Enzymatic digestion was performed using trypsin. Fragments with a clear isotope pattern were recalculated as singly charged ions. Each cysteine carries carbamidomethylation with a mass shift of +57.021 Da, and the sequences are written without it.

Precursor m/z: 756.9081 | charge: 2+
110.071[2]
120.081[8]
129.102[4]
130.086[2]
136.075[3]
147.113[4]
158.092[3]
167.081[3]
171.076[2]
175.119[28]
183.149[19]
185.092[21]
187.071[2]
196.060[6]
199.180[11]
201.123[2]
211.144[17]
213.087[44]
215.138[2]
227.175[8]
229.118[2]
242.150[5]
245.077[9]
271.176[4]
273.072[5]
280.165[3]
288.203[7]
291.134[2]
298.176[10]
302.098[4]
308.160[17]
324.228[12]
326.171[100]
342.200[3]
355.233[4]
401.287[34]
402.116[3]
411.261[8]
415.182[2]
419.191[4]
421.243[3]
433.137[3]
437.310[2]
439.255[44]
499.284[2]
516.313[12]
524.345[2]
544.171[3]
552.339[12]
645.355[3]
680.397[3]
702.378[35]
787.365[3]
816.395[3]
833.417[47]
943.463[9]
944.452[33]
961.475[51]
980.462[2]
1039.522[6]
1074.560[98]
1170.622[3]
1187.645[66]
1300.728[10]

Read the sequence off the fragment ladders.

The precursor sits at m/z 756.9081 with charge 2+, so the neutral mass is 1511.802 Da.

y ions in order from the C-terminus, measured from water plus a proton (19.018):
y1 175.119: +156.101 = R
y2 288.203: +113.084 = L/I
y3 401.287: +113.084 = L/I
y4 516.313: +115.026 = D
y5 645.355: +129.042 = E
y6 702.378: +57.023 = G
y7 833.417: +131.039 = M
y8 961.475: +128.058 = Q
y9 1074.560: +113.085 = L/I
y10 1187.645: +113.085 = L/I
y11 1300.728: +113.083 = L/I
MH+ exceeds the last y ion by 212.08, corresponding to a gap that could be D + P

Reading the b ions from the N-terminus, with a proton (1.007) as the start:
b2 213.087: +212.080 = a gap that could be D + P
b3 326.171: +113.084 = L/I
b4 439.255: +113.084 = L/I
b5 552.339: +113.084 = L/I
b6 680.397: +128.058 = Q

Combined: <gap 212.080>LLLQMGEDLLR. These steps give only the mass of each gap. L = Leu or Ile.

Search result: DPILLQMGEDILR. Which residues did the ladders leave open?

212.080: DP, 212.080 by calculation
The whole peptide comes to 1511.802 Da, against 1511.802 measured.

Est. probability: 0.99
Explained peaks: y(1)-NH3 (158.092), y(1) (175.119), internal PI-CO (183.149), a(2) (185.092), internal GE (187.071), internal IL-CO (199.180), internal DI-CO (201.123), internal PI (211.144), b(2) (213.087), internal IL (227.175), internal DI (229.118), internal LQ (242.150), internal ED (245.077), y(2)-NH3 (271.176), y(2) (288.203), a(3) (298.176), internal GED (302.098), b(3)-H2O (308.160), internal PIL (324.228), b(3) (326.171), internal DIL (342.200), internal LLQ (355.233), y(3) (401.287), a(4) (411.261), internal GEDI (415.182), b(4)-H2O (421.243), internal MGED (433.137), internal PILL (437.310), b(4) (439.255), y(4)-NH3 (499.284), y(4) (516.313), a(5) (524.345), b(5) (552.339), y(5) (645.355), b(6) (680.397), y(6) (702.378), y(7)-NH3 (816.395), y(7) (833.417), y(8)-H2O (943.463), y(8)-NH3 (944.452), y(8) (961.475), y(9) (1074.560), y(10)-NH3 (1170.622), y(10) (1187.645), y(11) (1300.728)